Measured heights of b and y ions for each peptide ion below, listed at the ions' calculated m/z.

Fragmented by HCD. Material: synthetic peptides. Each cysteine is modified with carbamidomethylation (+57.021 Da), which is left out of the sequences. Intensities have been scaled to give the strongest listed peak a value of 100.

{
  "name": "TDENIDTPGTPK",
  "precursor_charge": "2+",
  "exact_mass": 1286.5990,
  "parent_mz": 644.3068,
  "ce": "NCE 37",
  "msms": [[147.113,10.0,"y1"],[217.082,81.0,"b2"],[244.166,100.0,"y2"],[345.213,10.0,"y3"],[346.124,19.0,"b3"],[402.235,3.0,"y4"],[460.167,16.0,"b4"],[499.287,76.0,"y5"],[573.251,5.0,"b5"],[600.335,33.0,"y6"],[715.362,42.0,"y7"],[828.446,14.0,"y8"],[942.489,11.0,"y9"],[1071.532,5.0,"y10"]]
}

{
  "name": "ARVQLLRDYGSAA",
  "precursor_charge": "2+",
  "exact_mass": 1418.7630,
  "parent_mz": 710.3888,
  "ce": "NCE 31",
  "msms": [[161.092,11.0,"y2"],[228.146,10.0,"b2"],[248.124,3.0,"y3"],[305.146,2.0,"y4"],[327.214,4.0,"b3"],[419.275,10.0,"b7 2+"],[455.272,5.0,"b4"],[468.209,2.0,"y5"],[476.788,100.0,"b8 2+"],[558.320,5.0,"b9 2+"],[568.357,6.0,"b5"],[586.830,4.0,"b10 2+"],[630.346,8.0,"b11 2+"],[665.865,12.0,"b12 2+"],[674.870,79.0,"y12 2+"],[681.441,9.0,"b6"],[739.337,6.0,"y7"],[852.421,6.0,"y8"],[965.505,8.0,"y9"],[1093.564,10.0,"y10"],[1192.632,19.0,"y11"]]
}

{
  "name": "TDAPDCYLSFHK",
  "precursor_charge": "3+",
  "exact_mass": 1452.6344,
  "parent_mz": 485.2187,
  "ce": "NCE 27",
  "msms": [[147.113,5.0,"y1"],[217.082,39.0,"b2"],[284.172,6.0,"y2"],[288.119,7.0,"b3"],[316.182,2.0,"y5 2+"],[431.240,4.0,"y3"],[477.729,4.0,"y7 2+"],[518.272,21.0,"y4"],[535.242,6.0,"y8 2+"],[583.769,100.0,"y9 2+"],[619.287,55.0,"y10 2+"],[631.356,16.0,"y5"],[660.229,4.0,"b6"],[676.801,9.0,"y11 2+"],[794.420,8.0,"y6"],[823.293,2.0,"b7"],[954.450,8.0,"y7"],[1069.477,10.0,"y8"],[1166.530,3.0,"y9"]]
}

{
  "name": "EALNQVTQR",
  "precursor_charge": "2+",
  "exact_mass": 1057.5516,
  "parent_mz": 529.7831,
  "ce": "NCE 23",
  "msms": [[175.119,17.0,"y1"],[201.087,29.0,"b2"],[303.178,20.0,"y2"],[314.171,13.0,"b3"],[373.201,24.0,"y6 2+"],[404.225,100.0,"y3"],[428.214,8.0,"b4"],[429.743,47.0,"y7 2+"],[465.262,7.0,"y8 2+"],[503.294,67.0,"y4"],[556.273,9.0,"b5"],[631.352,47.0,"y5"],[655.341,9.0,"b6"],[745.395,67.0,"y6"],[756.389,5.0,"b7"],[858.479,23.0,"y7"],[884.447,2.0,"b8"]]
}